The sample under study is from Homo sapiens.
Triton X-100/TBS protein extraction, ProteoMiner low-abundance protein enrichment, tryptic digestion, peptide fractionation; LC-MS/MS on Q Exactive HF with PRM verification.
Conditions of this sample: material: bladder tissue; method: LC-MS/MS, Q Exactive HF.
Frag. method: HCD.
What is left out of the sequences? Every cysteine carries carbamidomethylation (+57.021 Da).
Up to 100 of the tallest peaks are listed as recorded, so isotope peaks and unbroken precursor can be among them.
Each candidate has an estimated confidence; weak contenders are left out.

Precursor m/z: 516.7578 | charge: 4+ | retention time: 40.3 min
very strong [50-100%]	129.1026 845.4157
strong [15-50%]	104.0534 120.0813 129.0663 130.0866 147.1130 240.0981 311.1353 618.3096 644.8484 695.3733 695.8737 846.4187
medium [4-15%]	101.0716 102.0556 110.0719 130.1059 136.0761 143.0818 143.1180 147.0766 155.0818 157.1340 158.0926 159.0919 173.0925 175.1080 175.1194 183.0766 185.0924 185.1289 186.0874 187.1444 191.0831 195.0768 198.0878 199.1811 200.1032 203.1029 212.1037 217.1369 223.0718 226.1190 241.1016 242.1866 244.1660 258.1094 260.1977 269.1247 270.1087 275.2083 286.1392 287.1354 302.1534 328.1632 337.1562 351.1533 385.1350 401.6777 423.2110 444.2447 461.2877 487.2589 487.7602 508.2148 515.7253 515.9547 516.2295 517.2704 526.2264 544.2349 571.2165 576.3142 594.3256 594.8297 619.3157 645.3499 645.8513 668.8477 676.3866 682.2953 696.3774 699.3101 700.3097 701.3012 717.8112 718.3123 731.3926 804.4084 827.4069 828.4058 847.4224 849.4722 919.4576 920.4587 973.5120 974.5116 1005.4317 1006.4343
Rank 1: Q(deam)QAQSMTTTIKPGDDWKK
Estimated probability: 65%
Other possibilities: QQ(deam)AQSMTTTIKPGDDWKK (confidence 25%); QQAQ(deam)SMTTTIKPGDDWKK (confidence 5%)
These differ only in where the modification sits.
Protein: Probable ATP-dependent RNA helicase DDX6 (DDX6, P26196); Organism: Homo sapiens
Assignments (best match): imm. Q = 101.0716, a1 = 102.0556, imm. M = 104.0534, y1-H2O = 129.1026, y1-NH3 = 130.0866, y1-H2O M+1 = 130.1059, y1 = 147.1130, imm. W = 159.0919, b2-H2O = 240.0981, b2-H2O M+1 = 241.1016, b2 = 258.1094, int AQS-H2O = 269.1247, int PGD = 270.1087, y2 = 275.2083, int AQS = 287.1354, b3-H2O = 311.1353, int QAQ = 328.1632, int PGDD = 385.1350, y7^2 = 423.2110, y3 = 461.2877, y8^2 = 487.2589, y8^2 M+1 = 487.7602, b5-H2O = 526.2264, b5 = 544.2349, int PGDDW = 571.2165, y4 = 576.3142, y10^2 = 594.3256, y10^2 M+1 = 594.8297, y11^2 = 644.8484, y11^2 M+1 = 645.3499, y11^2 M+2 = 645.8513, y12^2 = 695.3733, y12^2 M+1 = 695.8737, y12^2 M+2 = 696.3774, int PGDDWK = 699.3101, int PGDDWK M+1 = 700.3097, y14^2 = 804.4084, y7-H2O = 827.4069, y7-H2O M+1 = 828.4058, y7 = 845.4157, y7 M+1 = 846.4187, y7 M+2 = 847.4224, y8 = 973.5120, y8 M+1 = 974.5116